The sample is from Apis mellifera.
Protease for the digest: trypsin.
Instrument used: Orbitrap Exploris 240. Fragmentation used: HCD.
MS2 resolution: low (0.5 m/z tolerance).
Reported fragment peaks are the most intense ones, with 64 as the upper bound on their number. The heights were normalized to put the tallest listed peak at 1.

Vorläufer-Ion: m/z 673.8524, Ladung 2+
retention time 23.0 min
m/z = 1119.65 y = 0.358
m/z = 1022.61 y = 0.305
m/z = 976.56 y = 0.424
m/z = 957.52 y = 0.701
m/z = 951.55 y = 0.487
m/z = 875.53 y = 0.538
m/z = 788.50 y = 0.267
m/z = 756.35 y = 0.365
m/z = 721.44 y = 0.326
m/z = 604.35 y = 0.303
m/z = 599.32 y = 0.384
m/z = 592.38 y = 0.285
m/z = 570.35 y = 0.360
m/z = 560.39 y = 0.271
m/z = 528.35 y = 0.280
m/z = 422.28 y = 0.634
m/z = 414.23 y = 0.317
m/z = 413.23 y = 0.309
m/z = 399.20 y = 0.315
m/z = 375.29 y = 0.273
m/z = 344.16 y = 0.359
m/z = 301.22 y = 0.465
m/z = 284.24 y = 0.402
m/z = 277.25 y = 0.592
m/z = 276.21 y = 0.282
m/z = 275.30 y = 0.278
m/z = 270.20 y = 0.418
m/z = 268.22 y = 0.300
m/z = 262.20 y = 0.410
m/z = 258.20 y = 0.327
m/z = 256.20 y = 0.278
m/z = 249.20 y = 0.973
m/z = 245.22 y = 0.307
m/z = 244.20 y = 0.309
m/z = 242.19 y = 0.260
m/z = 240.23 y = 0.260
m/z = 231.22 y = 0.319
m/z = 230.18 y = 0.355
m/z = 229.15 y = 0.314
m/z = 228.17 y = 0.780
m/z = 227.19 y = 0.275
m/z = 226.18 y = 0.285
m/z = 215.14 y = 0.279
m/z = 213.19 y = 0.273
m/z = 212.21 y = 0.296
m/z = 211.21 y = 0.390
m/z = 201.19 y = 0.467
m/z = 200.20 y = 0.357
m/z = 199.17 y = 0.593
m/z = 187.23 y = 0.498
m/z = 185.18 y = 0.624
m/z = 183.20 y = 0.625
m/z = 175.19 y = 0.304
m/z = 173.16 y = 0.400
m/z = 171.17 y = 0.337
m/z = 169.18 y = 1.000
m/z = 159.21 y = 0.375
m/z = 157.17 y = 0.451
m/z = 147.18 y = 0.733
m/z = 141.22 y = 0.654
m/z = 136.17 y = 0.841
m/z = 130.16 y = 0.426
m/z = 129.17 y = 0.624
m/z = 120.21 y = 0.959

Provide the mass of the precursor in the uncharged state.
Result 1345.690 Da; calc: (m/z − 1.00728) × 2.

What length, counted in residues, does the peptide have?
The peptide is 12 residues long.

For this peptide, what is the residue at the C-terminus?
The residue is lysine (K).

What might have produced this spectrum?
INPATEEAVFQK
Chance of being right: 0.99
Competing matches: none in contention

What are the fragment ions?
immonium F (120.21) | y1-18 (129.17) | y1 (147.18) | b2 (228.17) | y2 (275.30) | y3 (422.28) | y10^2+ (560.39) | y5 (592.38) | y6 (721.44) | y8 (951.55) | y9 (1022.61) | y10 (1119.65)

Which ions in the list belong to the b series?
b2.

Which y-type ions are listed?
y1, y2, y3, y5, y6, y8, y9 and y10.